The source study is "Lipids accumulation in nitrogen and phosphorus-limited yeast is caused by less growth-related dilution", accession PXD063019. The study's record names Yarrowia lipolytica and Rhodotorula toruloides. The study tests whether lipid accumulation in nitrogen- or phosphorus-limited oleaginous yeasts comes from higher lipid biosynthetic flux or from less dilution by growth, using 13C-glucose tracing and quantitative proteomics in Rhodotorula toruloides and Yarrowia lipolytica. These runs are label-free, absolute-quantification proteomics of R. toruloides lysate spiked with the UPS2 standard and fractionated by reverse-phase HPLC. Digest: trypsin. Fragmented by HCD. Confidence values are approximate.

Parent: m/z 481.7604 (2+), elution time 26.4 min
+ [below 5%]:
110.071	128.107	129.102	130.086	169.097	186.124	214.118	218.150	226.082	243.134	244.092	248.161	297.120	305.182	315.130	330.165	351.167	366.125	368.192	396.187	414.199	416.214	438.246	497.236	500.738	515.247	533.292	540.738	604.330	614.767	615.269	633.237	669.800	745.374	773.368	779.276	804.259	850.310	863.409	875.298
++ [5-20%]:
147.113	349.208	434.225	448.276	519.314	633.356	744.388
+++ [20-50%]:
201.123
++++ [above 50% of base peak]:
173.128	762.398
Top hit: SIENAVTTK
Chance of being right: 0.99
Elemental formula: C40H71N11O16; Precursor error: -1.8 ppm; Share of listed intensity explained: 84%; Specificity: one end was not made by the enzyme
Annotated peaks:
147.113: y1
248.161: y2
349.208: y3
448.276: y4
519.314: y5
633.356: y6
762.398: y7
438.246: y8²⁺
201.123: b2
330.165: b3
515.247: b5
129.102: y1-H2O
130.086: y1-NH3
744.388: y7-H2O
745.374: y7-NH3
497.236: b5-H2O
173.128: a2
226.082: internal EN-H2O
243.134: internal IE
244.092: internal EN
297.120: internal ENA-H2O
315.130: internal ENA
414.199: internal ENAV